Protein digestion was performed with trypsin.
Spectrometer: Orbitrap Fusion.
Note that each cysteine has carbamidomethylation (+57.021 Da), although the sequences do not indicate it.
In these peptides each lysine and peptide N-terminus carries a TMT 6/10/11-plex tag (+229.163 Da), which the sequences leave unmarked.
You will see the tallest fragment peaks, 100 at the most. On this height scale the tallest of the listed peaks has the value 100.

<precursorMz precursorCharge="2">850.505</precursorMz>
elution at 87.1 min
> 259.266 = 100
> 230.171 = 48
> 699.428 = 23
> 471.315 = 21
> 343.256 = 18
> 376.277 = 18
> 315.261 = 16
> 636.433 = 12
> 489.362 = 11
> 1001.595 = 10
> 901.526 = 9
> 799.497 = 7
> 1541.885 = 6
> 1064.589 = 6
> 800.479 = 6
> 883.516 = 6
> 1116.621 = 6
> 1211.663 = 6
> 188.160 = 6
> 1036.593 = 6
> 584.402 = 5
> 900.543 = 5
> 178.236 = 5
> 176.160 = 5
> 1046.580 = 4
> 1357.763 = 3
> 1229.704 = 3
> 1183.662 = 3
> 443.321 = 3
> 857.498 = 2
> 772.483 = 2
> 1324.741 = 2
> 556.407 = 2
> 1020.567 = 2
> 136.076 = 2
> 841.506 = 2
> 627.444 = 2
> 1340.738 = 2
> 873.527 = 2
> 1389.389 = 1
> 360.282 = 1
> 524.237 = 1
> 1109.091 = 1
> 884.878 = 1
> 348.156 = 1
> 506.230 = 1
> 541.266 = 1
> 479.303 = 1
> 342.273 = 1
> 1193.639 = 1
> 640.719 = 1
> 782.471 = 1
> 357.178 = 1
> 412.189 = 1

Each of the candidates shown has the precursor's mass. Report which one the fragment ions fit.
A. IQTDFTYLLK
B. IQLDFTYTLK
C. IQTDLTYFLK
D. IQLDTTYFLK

D: IQLDTTYFLK. Matching b and y ions: 8 for A, 12 for B, 14 for C and 18 for D.

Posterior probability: 99%
Ions assigned: 136.076: immonium Y | 230.171: whole tag | 315.261: a(1) | 343.256: b(1) | 357.178: internal QLD | 376.277: y(1) | 412.189: internal TYF | 443.321: a(2) | 471.315: b(2) | 489.362: y(2) | 556.407: a(3) | 584.402: b(3) | 636.433: y(3) | 699.428: b(4) | 772.483: a(5) | 782.471: b(5)-H2O | 799.497: y(4) | 800.479: b(5) | 841.506: precursor-H2O(2+) | 873.527: a(6) | 883.516: b(6)-H2O | 900.543: y(5) | 901.526: b(6) | 1001.595: y(6) | 1036.593: a(7) | 1046.580: b(7)-H2O | 1064.589: b(7) | 1116.621: y(7) | 1183.662: a(8) | 1193.639: b(8)-H2O | 1211.663: b(8) | 1229.704: y(8) | 1324.741: b(9) | 1340.738: y(9)-NH3 | 1357.763: y(9)